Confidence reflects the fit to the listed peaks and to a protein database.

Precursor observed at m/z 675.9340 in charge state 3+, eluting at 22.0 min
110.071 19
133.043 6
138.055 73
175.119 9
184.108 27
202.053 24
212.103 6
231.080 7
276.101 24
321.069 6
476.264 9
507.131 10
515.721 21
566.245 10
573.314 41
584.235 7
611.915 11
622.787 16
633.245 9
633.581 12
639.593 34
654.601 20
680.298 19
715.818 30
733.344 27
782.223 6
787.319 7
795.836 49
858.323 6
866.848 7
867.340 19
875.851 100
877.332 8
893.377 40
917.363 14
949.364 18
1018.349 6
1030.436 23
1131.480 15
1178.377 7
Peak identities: y1 (175.119) | y4 (476.264) | y5 (573.314) | y6 (733.344) | y7 (893.377) | y8 (1030.436) | y8^2+ (515.721) | y9 (1131.480) | y9^2+ (566.245) | y10^2+ (622.787) | y11^2+ (680.298) | y12^2+ (715.818) | y13^2+ (795.836) | y14^2+ (875.851) | y14^3+ (584.235) | y15^2+ (949.364) | y15^3+ (633.245) | b2 (276.101) | b6 (782.223) | y13-NH3^2+ (787.319) | y14-H2O^2+ (866.848) | y14-NH3^2+ (867.340) | y15-CH4SO^2+ (917.363) | b2-CH4SO (212.103) | precursor-CH4SO^3+ (654.601) | internal-C(+57.02)C(+57.02) (321.069) | internal-C(+57.02)C(+57.02)AD (507.131) | imm(H) (110.071) | imm(C(cam)) (133.043) | y15^3+ 13C (633.581)
Proposed peptide: (+57.02)-AM(+15.99)C(+57.02)C(+57.02)ADLTHC(+57.02)C(+57.02)PPGFR - 0.85
PTMs: carbamidomethylation on the N-terminus, oxidation on M2, carbamidomethylation on C3, carbamidomethylation on C4, carbamidomethylation on C10 and carbamidomethylation on C11 | Chemical formula: C80H124N26O26S5 | Calculated monoisotopic mass: 2024.7784 Da | Precursor mass error: +0.9 ppm | Precursor neutral mass: 2024.780 Da | Order not shown by the fragments: P13-F15

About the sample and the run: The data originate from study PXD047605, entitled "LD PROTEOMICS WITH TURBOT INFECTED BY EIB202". The sample originates from Scophthalmus maximus. Conditions of this sample: material: liver lipid droplets; time: 48 hours post-injection; treatment: PBS injection (control). enzyme=trypsin. Instrument: Q Exactive HF; fragmentation: HCD.